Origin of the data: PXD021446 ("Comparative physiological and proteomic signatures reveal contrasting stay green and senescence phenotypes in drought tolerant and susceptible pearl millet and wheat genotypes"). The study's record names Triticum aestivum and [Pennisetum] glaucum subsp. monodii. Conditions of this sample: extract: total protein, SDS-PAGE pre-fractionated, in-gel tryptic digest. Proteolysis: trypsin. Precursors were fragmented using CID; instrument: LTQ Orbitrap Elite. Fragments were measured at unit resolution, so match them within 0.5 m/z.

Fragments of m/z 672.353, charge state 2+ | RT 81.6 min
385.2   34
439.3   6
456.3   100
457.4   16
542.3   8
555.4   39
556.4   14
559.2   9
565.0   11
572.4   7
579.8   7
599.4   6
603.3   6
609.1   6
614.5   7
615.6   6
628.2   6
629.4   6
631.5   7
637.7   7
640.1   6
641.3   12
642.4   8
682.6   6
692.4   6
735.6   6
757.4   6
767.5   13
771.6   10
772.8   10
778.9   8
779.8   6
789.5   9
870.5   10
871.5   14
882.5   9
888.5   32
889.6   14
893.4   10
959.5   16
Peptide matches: {"SEMNDVLVAPLR": "fairly high"}
Theoretical neutral mass: 1342.6915 Da | Share of listed intensity explained: 62% | Backbone bonds with an ion: 5 of 11 | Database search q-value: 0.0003 | Precursor neutral mass: 1342.691 Da | Residues whose order the peaks leave open: S1-N4, V6-L7, P10-R12
Peak annotations: 385.2 -> y3; 439.3 -> y4-NH3; 456.3 -> y4; 457.4 -> y4 iso1; 555.4 -> y5; 556.4 -> y5 iso1; 559.2 -> b5-H2O; 767.5 -> y7; 789.5 -> b7; 870.5 -> b8-H2O; 882.5 -> y8; 888.5 -> b8; 889.6 -> b8 iso1; 959.5 -> b9